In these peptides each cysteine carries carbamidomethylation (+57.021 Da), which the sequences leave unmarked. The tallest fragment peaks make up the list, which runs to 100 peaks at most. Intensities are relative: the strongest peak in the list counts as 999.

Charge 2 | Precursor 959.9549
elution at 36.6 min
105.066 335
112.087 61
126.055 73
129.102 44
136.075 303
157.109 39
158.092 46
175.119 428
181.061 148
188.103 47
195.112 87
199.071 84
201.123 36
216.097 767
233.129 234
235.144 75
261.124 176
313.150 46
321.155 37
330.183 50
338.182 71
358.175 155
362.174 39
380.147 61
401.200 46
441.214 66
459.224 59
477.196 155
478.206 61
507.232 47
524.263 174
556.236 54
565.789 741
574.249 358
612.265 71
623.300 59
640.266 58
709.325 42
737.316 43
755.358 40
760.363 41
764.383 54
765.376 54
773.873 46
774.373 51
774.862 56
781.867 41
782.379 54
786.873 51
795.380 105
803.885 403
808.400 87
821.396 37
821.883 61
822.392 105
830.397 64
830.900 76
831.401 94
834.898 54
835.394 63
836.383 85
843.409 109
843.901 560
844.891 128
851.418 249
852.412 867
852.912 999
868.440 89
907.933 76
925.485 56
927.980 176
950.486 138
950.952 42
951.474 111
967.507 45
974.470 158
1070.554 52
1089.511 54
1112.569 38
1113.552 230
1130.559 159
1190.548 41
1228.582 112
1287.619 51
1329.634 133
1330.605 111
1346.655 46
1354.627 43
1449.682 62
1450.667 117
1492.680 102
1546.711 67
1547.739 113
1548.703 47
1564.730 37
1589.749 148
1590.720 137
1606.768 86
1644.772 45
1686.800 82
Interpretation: SQPPYTDYVSTRWYR - confident, 99%
PTMs: none | Formula: C88H123N23O26 | Cleavages seen: 11 of 14 | Precursor neutral mass: 1917.895 Da
Fragment assignments:
112.087: R-NH3 immonium
136.075: Y immonium
157.109: y1-H2O
158.092: y1-NH3
175.119: y1
188.103: a2
195.112: internal-PP
199.071: b2-NH3
216.097: b2
233.129: internal-PY-CO
261.124: internal-PY
313.150: b3
321.155: y2-NH3
338.182: y2
358.175: internal-PPY
380.147: internal-YTD
459.224: internal-PPYT
477.196: internal-PYTD
507.232: y3-NH3
524.263: y3
556.236: b5-NH3
565.789: y8²⁺
574.249: internal-PPYTD
623.300: y9²⁺
737.316: internal-PPYTDY
755.358: y11²⁺
764.383: y5-NH3
803.885: y12²⁺
843.409: y13-H2O²⁺
843.901: y13-NH3²⁺
851.418: y6-NH3
852.412: y13²⁺
852.912: y13²⁺ iso1
868.440: y6
907.933: y14-NH3²⁺
950.486: y7-NH3
950.952: precursor-H2O²⁺
967.507: y7
1112.569: y8-H2O
1113.552: y8-NH3
1228.582: y9-NH3
1346.655: y10
1492.680: y11-NH3
1589.749: y12-NH3
1606.768: y12
1686.800: y13-NH3

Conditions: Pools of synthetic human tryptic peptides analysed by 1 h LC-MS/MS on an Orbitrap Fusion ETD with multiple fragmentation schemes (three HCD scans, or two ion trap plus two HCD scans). Sample details: run type: standard. Fragmentation was done with HCD. These are synthetic peptides, not a digest.